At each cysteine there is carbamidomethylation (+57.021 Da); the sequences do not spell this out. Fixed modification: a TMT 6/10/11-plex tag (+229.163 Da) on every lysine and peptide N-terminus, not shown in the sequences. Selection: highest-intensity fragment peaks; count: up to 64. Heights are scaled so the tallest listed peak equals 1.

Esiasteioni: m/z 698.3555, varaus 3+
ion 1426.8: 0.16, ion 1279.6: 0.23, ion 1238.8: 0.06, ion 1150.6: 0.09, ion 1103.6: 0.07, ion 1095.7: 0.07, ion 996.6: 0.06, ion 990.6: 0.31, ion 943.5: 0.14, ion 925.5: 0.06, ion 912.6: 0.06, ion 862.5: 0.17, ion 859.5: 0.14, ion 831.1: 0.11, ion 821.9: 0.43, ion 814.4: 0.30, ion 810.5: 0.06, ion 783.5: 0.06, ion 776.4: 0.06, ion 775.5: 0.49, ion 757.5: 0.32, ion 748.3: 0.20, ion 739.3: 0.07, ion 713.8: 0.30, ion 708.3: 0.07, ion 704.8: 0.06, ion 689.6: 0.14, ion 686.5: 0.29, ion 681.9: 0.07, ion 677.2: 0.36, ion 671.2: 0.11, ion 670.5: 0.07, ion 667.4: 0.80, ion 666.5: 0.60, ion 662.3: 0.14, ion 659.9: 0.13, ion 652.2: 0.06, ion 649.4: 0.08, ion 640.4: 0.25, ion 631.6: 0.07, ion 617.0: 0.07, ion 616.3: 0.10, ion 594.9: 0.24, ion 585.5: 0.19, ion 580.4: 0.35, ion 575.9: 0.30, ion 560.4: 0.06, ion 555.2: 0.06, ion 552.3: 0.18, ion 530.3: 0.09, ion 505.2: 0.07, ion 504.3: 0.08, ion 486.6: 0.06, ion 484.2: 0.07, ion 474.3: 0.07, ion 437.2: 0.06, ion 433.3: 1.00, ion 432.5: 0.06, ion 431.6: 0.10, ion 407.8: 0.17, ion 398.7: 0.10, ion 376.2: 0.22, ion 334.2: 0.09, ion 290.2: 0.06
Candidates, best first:
  MLSTLSQCEFSM(+15.99)GK - 99%
Mods: oxidation on M12
Molecular formula: C83[13C]8H151N19[15N]2O28S3
Precursor mass error: +1.8 ppm
Explained intensity: 68%
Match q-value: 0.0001
From protein: THO complex subunit 7 (THOC7, Q6I9Y2)
Protein positions: 53-66
Observed mass: 2092.045 Da
Residues whose order the peaks leave open: M1-L2, S3-T4
Fragment ions: 376.2 [y1], 433.3 [y2], 580.4 [y3], 667.4 [y4], 334.2 [y4++], 814.4 [y5], 407.8 [y5++], 943.5 [y6], 1103.6 [y7], 552.3 [y7++], 616.3 [y8++], 659.9 [y9++], 810.5 [y12++], 474.3 [b2], 662.3 [b4], 775.5 [b5], 862.5 [b6], 990.6 [b7], 1150.6 [b8], 575.9 [b8++], 1279.6 [b9], 640.4 [b9++], 1426.8 [b10], 713.8 [b10++], 831.1 [b12++], 859.5 [b13++], 649.4 [y4-H2O], 925.5 [y6-H2O], 704.8 [b10-H2O++], 748.3 [b11-H2O++], 821.9 [b12-H2O++], 757.5 [b11++ or b5-H2O], 776.4 [b5 isotope]

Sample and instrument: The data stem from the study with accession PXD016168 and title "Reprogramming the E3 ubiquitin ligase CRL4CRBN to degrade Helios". The sample originates from Homo sapiens. Conditions of this sample: run type: fraction series; strain: Jurkat; material: cells; health: T-cell acute lymphoblastic leukemia cell line; time: 4 hours; tmt channels: vehicle (DMSO) x3, ALV1 1 µM, ALV2 1 µM; fraction: 10. The proteins underwent trypsin digestion. Instrument used: Orbitrap Fusion Lumos. Fragmentation used: CID. Fragments were measured at unit resolution, so match them within 0.5 m/z.